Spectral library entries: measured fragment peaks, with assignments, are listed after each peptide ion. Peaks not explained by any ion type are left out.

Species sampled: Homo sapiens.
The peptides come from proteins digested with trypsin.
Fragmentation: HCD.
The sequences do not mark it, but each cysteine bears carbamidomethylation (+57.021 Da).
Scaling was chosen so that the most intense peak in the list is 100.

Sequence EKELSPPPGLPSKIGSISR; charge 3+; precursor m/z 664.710
102.056 | 9% "a(1)"; 175.119 | 22% "y(1)"; 240.134 | 32% "b(2)-H2O"
258.146 | 14% "b(2)"; 369.178 | 5% "b(3)-H2O"; 387.189 | 12% "b(3)"
472.781 | 24% "y(9)^2+"; 519.290 | 10% "y(5)"; 606.357 | 7% "y(12)^2+"
654.885 | 25% "y(13)^2+"; 703.413 | 100% "y(14)^2+"; 746.936 | 21% "y(15)^2+"
867.995 | 11% "y(17)^2+"; 944.553 | 18% "y(9)"
How sure: confident, 99%